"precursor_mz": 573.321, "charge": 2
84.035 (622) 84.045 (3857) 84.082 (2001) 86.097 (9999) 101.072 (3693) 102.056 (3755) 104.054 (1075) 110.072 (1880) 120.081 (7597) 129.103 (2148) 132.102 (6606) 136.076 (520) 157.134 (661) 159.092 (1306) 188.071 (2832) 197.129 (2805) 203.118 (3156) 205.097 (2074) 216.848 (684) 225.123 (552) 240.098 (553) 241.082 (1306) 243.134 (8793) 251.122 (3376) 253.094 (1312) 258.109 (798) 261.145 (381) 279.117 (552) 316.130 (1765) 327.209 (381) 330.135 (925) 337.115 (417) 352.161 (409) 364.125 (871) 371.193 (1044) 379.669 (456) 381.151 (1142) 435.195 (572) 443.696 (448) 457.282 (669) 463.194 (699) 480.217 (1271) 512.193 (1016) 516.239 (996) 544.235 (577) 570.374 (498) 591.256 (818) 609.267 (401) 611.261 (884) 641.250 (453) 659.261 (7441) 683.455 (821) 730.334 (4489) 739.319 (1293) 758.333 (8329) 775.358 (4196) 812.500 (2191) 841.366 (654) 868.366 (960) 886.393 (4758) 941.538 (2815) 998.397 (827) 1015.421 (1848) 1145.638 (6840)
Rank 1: ATRKLIEEW
Probability correct: 99%
Alternatives: n/a
Formula: C52H84N14O15
Calculated monoisotopic mass: 1144.6241 Da
Matched intensity: 28%
Bonds covered: 5 of 8
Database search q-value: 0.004
From protein: Mediator of RNA polymerase II transcription subunit 13-like (MED13L, Q71F56)
Organism: Homo sapiens
Precursor neutral mass: 1144.627 Da
Fragment matches:
84.035 (622)[unknown] 84.045 (3857)[imm E-H2O] 84.082 (2001)[imm K-NH3] 86.097 (9999)[imm L/I] 101.072 (3693)[unknown] 102.056 (3755)[imm E] 104.054 (1075)[unknown] 110.072 (1880)[unknown] 120.081 (7597)[unknown] 129.103 (2148)[unknown] 132.102 (6606)[unknown] 136.076 (520)[unknown] 157.134 (661)[unknown] 159.092 (1306)[imm W] 188.071 (2832)[unknown] 197.129 (2805)[unknown] 203.118 (3156)[unknown] 205.097 (2074)[y1] 216.848 (684)[unknown] 225.123 (552)[unknown] 240.098 (553)[unknown] 241.082 (1306)[unknown] 243.134 (8793)[unknown] 251.122 (3376)[unknown] 253.094 (1312)[unknown] 258.109 (798)[unknown] 261.145 (381)[unknown] 279.117 (552)[unknown] 316.130 (1765)[y2-H2O] 327.209 (381)[unknown] 330.135 (925)[unknown] 337.115 (417)[unknown] 352.161 (409)[unknown] 364.125 (871)[unknown] 371.193 (1044)[unknown] 379.669 (456)[unknown] 381.151 (1142)[unknown] 435.195 (572)[unknown] 443.696 (448)[unknown] 457.282 (669)[b4] 463.194 (699)[unknown] 480.217 (1271)[unknown] 512.193 (1016)[unknown] 516.239 (996)[unknown] 544.235 (577)[unknown] 570.374 (498)[b5] 591.256 (818)[unknown] 609.267 (401)[unknown] 611.261 (884)[unknown] 641.250 (453)[unknown] 659.261 (7441)[unknown] 683.455 (821)[b6] 730.334 (4489)[unknown] 739.319 (1293)[unknown] 758.333 (8329)[unknown] 775.358 (4196)[unknown] 812.500 (2191)[b7] 841.366 (654)[unknown] 868.366 (960)[unknown] 886.393 (4758)[unknown] 941.538 (2815)[b8] 998.397 (827)[unknown] 1015.421 (1848)[unknown] 1145.638 (6840)[prec]

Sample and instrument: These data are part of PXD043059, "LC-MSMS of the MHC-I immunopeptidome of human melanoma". Material from Homo sapiens was analysed. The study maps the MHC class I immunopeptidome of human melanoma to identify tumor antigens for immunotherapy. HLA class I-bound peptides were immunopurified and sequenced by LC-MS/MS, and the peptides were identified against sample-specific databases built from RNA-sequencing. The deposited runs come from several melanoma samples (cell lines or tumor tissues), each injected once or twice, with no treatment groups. Sample details: extract: MHC class I immunoprecipitated peptides. No protease was used to prepare these peptides. Recorded on orbitrap.